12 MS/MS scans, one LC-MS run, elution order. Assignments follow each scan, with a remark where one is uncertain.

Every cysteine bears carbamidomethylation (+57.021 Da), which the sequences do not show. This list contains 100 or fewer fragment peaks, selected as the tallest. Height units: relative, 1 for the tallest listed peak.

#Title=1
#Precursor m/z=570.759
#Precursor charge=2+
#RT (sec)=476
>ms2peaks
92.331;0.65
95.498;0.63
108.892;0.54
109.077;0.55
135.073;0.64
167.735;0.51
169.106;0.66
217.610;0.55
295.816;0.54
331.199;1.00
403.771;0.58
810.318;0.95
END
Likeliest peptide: RNYTCDPSK
Estimated probability: 0.60
Competing matches: other - 0.40
Precursor neutral mass: 1139.503 Da
Assigned peaks:
- y3, 331.199
- b6, 810.318

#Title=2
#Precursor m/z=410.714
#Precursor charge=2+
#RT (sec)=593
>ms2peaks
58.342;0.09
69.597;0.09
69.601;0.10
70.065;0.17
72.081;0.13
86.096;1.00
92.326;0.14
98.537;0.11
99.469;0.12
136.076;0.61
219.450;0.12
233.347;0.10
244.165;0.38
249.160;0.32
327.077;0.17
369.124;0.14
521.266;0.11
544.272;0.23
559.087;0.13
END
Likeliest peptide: LYDANPK
Estimated probability: 0.85
Competing matches: other - 0.15
Modifications: none | Monoisotopic mass: 819.4127 Da | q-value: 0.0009 | Precursor neutral mass: 819.413 Da
Assigned peaks:
- imm. P, 70.065
- imm. L/I, 86.096
- imm. Y, 136.076
- y2, 244.165
- a2, 249.160
- y5, 544.272

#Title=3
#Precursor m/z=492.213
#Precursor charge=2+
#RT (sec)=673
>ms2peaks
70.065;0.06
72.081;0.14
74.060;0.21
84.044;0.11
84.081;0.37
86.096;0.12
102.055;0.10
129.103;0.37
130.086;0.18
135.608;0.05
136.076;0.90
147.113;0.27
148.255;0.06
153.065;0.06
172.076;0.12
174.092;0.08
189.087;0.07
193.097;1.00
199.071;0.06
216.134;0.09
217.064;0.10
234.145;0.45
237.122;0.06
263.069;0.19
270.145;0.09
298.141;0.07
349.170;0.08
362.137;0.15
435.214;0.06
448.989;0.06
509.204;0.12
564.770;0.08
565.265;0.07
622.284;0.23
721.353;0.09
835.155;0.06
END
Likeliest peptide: M[Oxidation]DVLCDSK
Estimated probability: 0.99
Modifications: oxidation on M1 | Monoisotopic mass: 982.4100 Da | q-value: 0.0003 | Precursor neutral mass: 982.411 Da
Assigned peaks:
- imm. V, 72.081
- imm. K-NH3, 84.081
- imm. L/I, 86.096
- y1-H2O, 129.103
- y1-NH3, 130.086
- y1, 147.113
- b2-CH4SO, 199.071
- y2-H2O, 216.134
- y2, 234.145
- b2, 263.069
- b3-CH4SO, 298.141
- y3, 349.170
- b3, 362.137
- y4, 509.204
- y5, 622.284
- y6, 721.353

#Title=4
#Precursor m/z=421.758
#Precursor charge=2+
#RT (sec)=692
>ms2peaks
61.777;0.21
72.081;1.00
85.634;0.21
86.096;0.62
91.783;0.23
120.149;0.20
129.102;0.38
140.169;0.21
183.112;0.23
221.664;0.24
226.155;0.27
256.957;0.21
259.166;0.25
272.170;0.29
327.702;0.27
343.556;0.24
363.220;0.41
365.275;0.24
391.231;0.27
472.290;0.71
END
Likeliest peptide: KEILSPR
Estimated probability: 0.85
Competing matches: other - 0.15
Modifications: none | Monoisotopic mass: 841.5022 Da | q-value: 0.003 | Precursor neutral mass: 841.501 Da
Assigned peaks:
- imm. L/I, 86.096
- y2, 272.170
- y4, 472.290

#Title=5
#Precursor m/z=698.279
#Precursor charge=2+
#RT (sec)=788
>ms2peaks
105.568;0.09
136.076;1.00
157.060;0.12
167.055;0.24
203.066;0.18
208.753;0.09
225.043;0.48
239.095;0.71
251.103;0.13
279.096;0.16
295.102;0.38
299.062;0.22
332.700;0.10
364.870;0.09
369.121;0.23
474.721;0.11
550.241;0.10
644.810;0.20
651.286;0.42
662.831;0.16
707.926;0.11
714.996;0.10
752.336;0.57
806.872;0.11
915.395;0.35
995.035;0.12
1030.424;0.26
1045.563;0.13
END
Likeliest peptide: SDYDYTTNTCR
Estimated probability: 0.99
Modifications: only the fixed ones | Monoisotopic mass: 1394.5409 Da | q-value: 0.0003 | Precursor neutral mass: 1394.543 Da
Assigned peaks:
- imm. Y, 136.076
- b2, 203.066
- internal DY-CO, 251.103
- internal DY, 279.096
- y4, 550.241
- y5, 651.286
- y6, 752.336
- y7, 915.395
- y8, 1030.424

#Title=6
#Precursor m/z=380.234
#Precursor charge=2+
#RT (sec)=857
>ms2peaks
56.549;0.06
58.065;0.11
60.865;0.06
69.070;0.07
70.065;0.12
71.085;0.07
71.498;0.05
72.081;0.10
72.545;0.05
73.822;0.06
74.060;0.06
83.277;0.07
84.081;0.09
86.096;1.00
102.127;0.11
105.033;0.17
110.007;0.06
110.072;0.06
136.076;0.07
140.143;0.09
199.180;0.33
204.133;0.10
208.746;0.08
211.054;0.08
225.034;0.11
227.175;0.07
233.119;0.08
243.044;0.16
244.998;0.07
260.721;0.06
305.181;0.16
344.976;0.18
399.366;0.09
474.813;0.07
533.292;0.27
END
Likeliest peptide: IILDTGK
Estimated probability: 0.70
Competing matches: other - 0.30
Precursor neutral mass: 758.453 Da
Assigned peaks:
- imm. T, 74.060
- imm. K-NH3, 84.081
- imm. L/I, 86.096
- a2, 199.180
- y2, 204.133
- b2, 227.175
- y3, 305.181
- y5, 533.292

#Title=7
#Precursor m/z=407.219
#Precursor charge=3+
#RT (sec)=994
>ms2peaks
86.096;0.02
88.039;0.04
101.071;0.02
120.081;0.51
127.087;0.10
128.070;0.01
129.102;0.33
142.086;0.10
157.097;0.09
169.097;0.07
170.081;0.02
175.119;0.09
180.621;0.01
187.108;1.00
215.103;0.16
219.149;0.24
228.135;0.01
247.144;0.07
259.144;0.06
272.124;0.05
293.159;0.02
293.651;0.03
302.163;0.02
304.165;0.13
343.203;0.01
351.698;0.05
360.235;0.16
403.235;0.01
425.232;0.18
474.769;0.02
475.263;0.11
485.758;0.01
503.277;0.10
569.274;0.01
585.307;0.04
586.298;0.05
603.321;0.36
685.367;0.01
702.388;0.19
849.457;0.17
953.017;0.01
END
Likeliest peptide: DVGVFVQDGKR
Estimated probability: 0.99
Modifications: none | Monoisotopic mass: 1218.6357 Da | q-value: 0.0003 | Precursor neutral mass: 1218.635 Da
Assigned peaks:
- a1, 88.039
- imm. Q, 101.071
- imm. F, 120.081
- internal VG-CO, 129.102
- internal VG, 157.097
- y1, 175.119
- y3 2+, 180.621
- a2, 187.108
- b2, 215.103
- internal VF-CO, 219.149
- internal VQ, 228.135
- internal VF, 247.144
- b3, 272.124
- y5-H2O 2+, 293.159
- y5-NH3 2+, 293.651
- y5 2+, 302.163
- internal GVF, 304.165
- y6 2+, 351.698
- y3, 360.235
- internal VGVF, 403.235
- y7 2+, 425.232
- y8 2+, 474.769
- y4, 475.263
- y9 2+, 503.277
- y5-H2O, 585.307
- y5-NH3, 586.298
- y5, 603.321
- y6-NH3, 685.367
- y6, 702.388
- y7, 849.457

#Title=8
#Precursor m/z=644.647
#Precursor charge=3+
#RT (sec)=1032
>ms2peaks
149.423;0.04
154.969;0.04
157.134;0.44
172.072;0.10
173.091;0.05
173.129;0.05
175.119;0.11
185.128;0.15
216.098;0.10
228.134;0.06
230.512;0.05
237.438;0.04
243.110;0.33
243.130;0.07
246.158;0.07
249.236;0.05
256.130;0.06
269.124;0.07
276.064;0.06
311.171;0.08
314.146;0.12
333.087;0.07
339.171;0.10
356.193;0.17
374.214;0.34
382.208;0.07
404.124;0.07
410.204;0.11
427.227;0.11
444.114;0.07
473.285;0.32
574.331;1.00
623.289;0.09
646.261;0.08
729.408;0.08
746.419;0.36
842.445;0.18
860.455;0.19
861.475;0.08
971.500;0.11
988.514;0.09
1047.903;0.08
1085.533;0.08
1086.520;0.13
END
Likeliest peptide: AINGALECDGANTATVQAR
Estimated probability: 0.99
Modifications: only the fixed ones | Monoisotopic mass: 1930.9167 Da | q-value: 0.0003 | Precursor neutral mass: 1930.919 Da
Assigned peaks:
- a2, 157.134
- internal NG, 172.072
- internal TA, 173.091
- y1, 175.119
- b2, 185.128
- internal NT, 216.098
- internal IN, 228.134
- internal NGA, 243.110
- y2, 246.158
- internal CD, 276.064
- internal CDG, 333.087
- b4-NH3, 339.171
- b4, 356.193
- y3, 374.214
- internal CDGA, 404.124
- b5-NH3, 410.204
- b5, 427.227
- y4, 473.285
- y5, 574.331
- y12-H2O 2+, 623.289
- y7, 746.419
- y8-H2O, 842.445
- y8, 860.455
- y10-NH3, 971.500
- y10, 988.514
- y11-H2O, 1085.533
- y11-NH3, 1086.520

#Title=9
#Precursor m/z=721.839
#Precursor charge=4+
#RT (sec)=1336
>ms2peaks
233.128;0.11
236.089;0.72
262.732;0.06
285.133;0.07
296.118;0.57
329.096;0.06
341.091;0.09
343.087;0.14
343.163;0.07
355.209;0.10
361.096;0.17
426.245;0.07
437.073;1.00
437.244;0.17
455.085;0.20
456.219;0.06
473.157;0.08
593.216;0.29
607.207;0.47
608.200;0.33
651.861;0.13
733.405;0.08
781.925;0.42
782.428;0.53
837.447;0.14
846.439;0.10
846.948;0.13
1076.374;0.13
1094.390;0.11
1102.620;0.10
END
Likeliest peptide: CTGCELGGDSGVEPYTVAHNQLLAHAK
Estimated probability: 0.90
Modifications: only the fixed ones | Monoisotopic mass: 2883.3280 Da | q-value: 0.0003 | Precursor neutral mass: 2883.327 Da
Assigned peaks:
- internal LGGD, 343.163
- y3, 355.209
- y4, 426.245
- y12 2+, 651.861
- y13 2+, 733.405
- y14 2+, 781.925
- y14 2+ 13C, 782.428
- y15-H2O 2+, 837.447
- y15 2+, 846.439
- y15 2+ 13C, 846.948
- b11-H2O, 1076.374
- b11, 1094.390
- y10, 1102.620

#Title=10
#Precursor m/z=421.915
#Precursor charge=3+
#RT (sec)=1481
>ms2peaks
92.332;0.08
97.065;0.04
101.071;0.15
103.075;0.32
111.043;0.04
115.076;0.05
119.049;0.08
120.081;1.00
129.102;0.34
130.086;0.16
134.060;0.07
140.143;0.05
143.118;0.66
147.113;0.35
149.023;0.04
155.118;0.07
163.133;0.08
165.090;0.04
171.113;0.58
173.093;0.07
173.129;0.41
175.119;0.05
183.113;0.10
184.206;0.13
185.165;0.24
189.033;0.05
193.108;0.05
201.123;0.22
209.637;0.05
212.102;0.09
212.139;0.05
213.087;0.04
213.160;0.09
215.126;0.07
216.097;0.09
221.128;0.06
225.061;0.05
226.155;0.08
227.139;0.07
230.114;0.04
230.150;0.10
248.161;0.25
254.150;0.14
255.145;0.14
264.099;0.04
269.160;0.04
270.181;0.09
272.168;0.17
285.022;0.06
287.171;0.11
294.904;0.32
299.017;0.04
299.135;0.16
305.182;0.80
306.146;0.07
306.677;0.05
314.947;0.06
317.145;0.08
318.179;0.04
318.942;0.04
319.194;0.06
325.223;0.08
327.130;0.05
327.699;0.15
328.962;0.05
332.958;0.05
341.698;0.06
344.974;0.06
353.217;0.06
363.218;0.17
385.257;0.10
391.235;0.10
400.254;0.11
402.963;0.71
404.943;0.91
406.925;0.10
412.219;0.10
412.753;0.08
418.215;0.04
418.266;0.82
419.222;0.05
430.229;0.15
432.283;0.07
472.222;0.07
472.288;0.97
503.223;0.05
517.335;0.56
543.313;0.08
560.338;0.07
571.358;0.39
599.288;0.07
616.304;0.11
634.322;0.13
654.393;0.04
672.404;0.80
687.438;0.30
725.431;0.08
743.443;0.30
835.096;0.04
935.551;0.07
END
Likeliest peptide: ISQTFGLVIGTK
Estimated probability: 0.99
Modifications: none | Monoisotopic mass: 1262.7234 Da | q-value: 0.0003 | Precursor neutral mass: 1262.723 Da
Assigned peaks:
- imm. Q, 101.071
- imm. F, 120.081
- y1-H2O, 129.102
- y1-NH3, 130.086
- y1, 147.113
- a2, 173.129
- b2-H2O, 183.113
- b2, 201.123
- y4 2+, 209.637
- y2-H2O, 230.150
- y2, 248.161
- internal GLV, 270.181
- y3-H2O, 287.171
- internal SQT-H2O, 299.135
- y3, 305.182
- internal TFG, 306.146
- internal SQT, 317.145
- internal FGL, 318.179
- y4-H2O, 400.254
- b4-H2O, 412.219
- y4, 418.266
- b4, 430.229
- y5, 517.335
- b6-H2O, 616.304
- b6, 634.322
- y7, 687.438
- y9, 935.551
Probably co-isolated: VATVSLPR [z=2] - b2 171.113, y1 175.119, y3 385.257, y4 472.288, y5 571.358, y6 672.404, y7 743.443

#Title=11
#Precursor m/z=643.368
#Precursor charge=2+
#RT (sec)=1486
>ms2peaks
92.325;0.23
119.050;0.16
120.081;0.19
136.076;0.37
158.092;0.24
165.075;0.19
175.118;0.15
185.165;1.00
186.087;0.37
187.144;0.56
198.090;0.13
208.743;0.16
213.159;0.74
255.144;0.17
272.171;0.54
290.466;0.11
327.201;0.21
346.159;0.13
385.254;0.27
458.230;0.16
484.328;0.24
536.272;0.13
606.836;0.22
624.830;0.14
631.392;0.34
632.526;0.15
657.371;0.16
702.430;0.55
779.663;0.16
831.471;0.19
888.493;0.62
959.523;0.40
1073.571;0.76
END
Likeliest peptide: VLNAGEAFVIPR
Estimated probability: 0.99
Modifications: none | Monoisotopic mass: 1284.7190 Da | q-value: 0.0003 | Precursor neutral mass: 1284.721 Da
Assigned peaks:
- imm. F, 120.081
- y1-NH3, 158.092
- y1, 175.118
- a2, 185.165
- internal NA, 186.087
- b2, 213.159
- y2-NH3, 255.144
- y2, 272.171
- b3, 327.201
- y3, 385.254
- y4, 484.328
- y5, 631.392
- y6, 702.430
- y7, 831.471
- y8, 888.493
- y9, 959.523
- y10, 1073.571

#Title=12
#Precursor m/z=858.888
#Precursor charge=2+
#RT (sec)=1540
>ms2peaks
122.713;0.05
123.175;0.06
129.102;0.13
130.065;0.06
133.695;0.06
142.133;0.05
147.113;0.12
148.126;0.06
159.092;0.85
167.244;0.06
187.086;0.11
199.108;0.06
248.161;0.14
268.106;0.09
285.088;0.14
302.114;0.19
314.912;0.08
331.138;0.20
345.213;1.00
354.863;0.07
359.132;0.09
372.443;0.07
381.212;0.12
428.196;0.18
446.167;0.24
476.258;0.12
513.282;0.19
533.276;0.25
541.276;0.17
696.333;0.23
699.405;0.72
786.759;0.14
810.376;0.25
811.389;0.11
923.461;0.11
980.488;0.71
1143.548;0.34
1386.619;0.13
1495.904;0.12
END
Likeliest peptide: SGWDQYGINYGMPTK
Estimated probability: 0.99
Modifications: none | Monoisotopic mass: 1715.7614 Da | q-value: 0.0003 | Precursor neutral mass: 1715.761 Da
Assigned peaks:
- y1-H2O, 129.102
- y1, 147.113
- imm. W, 159.092
- internal PT, 199.108
- y2, 248.161
- internal WD, 302.114
- b3, 331.138
- y3, 345.213
- internal GWD, 359.132
- b4, 446.167
- y4, 476.258
- y5, 533.276
- y6, 696.333
- y7, 810.376
- y8, 923.461
- y9, 980.488
- y10, 1143.548
- y12, 1386.619

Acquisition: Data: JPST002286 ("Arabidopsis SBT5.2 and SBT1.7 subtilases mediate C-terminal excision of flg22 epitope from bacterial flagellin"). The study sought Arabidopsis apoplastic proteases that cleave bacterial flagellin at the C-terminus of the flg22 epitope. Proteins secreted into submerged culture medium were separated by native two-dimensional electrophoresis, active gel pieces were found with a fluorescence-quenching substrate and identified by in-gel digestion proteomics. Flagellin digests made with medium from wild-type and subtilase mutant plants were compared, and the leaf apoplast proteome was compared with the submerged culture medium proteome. Conditions of this sample: organism: Arabidopsis thaliana; strain: Columbia; material: native 2D gel piece of submerged culture medium; genotype: wild type; medium: B5 liquid medium with 1% sucrose; extract: in-gel Lys-C/trypsin digest. Digestion protease: trypsin. MS2 spectra: HCD, acquired on Q Exactive.